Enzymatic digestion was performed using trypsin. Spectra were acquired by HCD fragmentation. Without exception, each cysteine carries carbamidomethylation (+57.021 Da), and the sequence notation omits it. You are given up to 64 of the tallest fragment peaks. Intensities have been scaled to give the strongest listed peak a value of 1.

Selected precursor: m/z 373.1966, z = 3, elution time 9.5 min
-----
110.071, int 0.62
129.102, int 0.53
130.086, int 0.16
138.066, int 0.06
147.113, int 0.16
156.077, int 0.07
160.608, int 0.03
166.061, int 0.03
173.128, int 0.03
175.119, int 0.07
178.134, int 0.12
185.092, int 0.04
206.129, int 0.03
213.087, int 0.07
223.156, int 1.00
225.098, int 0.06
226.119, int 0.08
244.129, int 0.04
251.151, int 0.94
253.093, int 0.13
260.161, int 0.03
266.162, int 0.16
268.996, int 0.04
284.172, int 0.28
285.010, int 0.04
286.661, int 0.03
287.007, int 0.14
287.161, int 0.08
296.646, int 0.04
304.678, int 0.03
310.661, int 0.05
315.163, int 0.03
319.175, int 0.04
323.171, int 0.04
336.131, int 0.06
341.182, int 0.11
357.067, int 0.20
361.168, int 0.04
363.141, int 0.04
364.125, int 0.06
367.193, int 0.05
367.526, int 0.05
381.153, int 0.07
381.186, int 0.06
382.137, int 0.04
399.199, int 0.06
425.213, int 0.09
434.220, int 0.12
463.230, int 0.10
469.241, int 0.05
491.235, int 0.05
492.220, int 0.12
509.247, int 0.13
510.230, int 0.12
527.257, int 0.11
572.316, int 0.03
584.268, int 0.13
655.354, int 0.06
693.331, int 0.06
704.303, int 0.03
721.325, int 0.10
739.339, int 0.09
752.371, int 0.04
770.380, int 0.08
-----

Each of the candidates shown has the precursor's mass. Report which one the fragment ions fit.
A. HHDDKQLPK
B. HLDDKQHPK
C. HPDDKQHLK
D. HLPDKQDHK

D, that is, HLPDKQDHK. Tally of matched b and y ions: 3 for A, 3 for B, 3 for C and 9 for D.

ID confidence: confident
Interpreted peaks:
y1+: 147.113
y2+: 284.172
y3+: 399.199
y4+: 527.257
y5+: 655.354
y6+: 770.380
y7++: 434.220
b2+: 251.151
b4+: 463.230
y1-H2O+: 129.102
y1-NH3+: 130.086
y2-H2O+: 266.162
y3-H2O+: 381.186
y4-H2O+: 509.247
y4-NH3+: 510.230
y5-H2O++: 319.175
y6-H2O+: 752.371
y7-H2O++: 425.213
b5-H2O++: 287.161
a2+: 223.156
precursor-H2O+++: 367.193
PD-CO internal: 185.092
PD internal: 213.087
DH-CO internal: 225.098
DK internal: 244.129
DH internal: 253.093
PDK internal: 341.182
QDH internal: 381.153
PDKQ internal: 469.241
PDKQD internal: 584.268
PDKQDH internal: 721.325
immonium H: 110.071
precursor-H2O+++ iso1: 367.526